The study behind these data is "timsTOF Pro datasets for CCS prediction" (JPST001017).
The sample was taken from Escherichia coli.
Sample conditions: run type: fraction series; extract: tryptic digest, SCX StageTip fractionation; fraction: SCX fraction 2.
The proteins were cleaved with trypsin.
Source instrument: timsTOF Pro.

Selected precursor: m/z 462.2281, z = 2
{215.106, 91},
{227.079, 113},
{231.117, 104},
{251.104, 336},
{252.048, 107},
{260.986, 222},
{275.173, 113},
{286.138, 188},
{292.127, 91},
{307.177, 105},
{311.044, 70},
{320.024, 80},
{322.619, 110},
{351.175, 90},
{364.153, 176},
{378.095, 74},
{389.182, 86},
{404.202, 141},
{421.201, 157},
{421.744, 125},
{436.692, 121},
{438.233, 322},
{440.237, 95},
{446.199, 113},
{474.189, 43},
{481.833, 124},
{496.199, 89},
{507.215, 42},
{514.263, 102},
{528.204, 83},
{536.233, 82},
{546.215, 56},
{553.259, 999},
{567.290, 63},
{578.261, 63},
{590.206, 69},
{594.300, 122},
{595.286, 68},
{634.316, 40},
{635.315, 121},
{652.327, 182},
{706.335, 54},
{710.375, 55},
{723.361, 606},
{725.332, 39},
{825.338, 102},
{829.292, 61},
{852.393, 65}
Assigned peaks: 275.17 (y(2)), 438.23 (y(3)), 553.26 (y(4)), 652.33 (y(5)), 723.36 (y(6)), 421.20 (y(3)-17), 536.23 (y(4)-17), 634.32 (y(5)-18), 706.34 (y(6)-17), 286.14 (internal-AVD), 292.13 (internal-YQ)
Top hit: AEAVDYQK
P(correct): 99%
Competing matches: none close
PTMs: none
Bond coverage: 5 of 7
Neutral mass: 922.442 Da